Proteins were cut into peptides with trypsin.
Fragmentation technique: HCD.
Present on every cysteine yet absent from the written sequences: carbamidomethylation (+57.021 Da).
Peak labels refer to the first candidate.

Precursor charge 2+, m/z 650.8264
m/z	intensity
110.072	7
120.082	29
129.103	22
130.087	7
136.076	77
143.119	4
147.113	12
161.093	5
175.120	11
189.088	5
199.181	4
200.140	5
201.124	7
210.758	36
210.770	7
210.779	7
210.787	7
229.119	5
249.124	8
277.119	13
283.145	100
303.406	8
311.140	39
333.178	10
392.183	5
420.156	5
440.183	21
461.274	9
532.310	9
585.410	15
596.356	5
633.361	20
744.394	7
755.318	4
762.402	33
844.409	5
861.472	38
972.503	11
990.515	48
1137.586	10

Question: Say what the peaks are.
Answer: imm. F (120.082), y1-H2O+ (129.103), y1-NH3+ (130.087), imm. Y (136.076), y1+ (147.113), internal AK (200.140), internal EV-CO (201.124), internal EV (229.119), internal FE-CO (249.124), internal FE (277.119), a2+ (283.145), b2+ (311.140), y3+ (333.178), b3+ (440.183), y4+ (461.274), y5+ (532.310), y6+ (633.361), y7-H2O+ (744.394), y7+ (762.402), y8+ (861.472), y9-H2O+ (972.503), y9+ (990.515), y10+ (1137.586)

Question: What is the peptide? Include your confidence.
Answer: YFEVETAKGEK
Assignment confidence: firm

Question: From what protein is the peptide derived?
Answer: Oxygen-dependent coproporphyrinogen-III oxidase (Coprox, Q9V3D2), residues 200 to 210.

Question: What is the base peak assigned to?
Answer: At m/z 283.145: a2+, corresponding to the first 2 residues (YF), charge 1+, minus CO.

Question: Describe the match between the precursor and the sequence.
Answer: The mass error is +2.7 ppm, as the calculated m/z is 650.8246.

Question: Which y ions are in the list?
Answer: y1, y3, y4, y5, y6, y7, y8, y9 and y10.